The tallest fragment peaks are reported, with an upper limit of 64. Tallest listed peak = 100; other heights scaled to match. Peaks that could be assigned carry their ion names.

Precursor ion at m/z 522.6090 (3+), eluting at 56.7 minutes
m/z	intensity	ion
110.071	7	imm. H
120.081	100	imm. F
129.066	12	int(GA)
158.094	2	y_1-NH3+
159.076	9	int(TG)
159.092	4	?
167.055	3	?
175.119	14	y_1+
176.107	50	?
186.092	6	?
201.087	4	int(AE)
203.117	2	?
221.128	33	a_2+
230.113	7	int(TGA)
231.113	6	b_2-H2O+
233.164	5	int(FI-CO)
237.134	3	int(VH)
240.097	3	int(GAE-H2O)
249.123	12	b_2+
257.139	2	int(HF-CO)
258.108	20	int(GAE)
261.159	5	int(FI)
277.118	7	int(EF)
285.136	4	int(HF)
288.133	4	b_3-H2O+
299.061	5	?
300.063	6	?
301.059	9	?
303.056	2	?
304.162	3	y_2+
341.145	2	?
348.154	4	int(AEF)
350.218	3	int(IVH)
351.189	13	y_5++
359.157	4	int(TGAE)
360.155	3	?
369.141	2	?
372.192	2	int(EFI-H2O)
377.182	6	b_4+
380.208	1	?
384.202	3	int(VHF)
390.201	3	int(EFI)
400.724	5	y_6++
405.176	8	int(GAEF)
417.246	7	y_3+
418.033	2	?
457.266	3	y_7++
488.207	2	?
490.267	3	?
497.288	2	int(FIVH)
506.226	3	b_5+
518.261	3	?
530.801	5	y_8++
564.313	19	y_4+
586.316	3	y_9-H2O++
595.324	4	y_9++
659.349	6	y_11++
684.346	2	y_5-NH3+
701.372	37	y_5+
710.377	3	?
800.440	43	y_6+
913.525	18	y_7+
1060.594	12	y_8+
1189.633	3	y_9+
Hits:
1) FTGAEFIVHFLER	0.99
Mods: none
Explained intensity: 82%
Residues the ladder does not order: F1-T2, G3-A4

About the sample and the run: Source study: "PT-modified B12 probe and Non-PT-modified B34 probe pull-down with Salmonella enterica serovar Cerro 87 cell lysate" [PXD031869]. The sample is from Salmonella enterica subsp. enterica serovar Cerro. Recorded for this sample: strain: Cerro 87; material: cell lysate pull-down; medium: LB; treatment: PT-modified DNA probe B12 pull-down. The peptides come from proteins digested with trypsin. Tandem mass spectra were obtained on Q Exactive.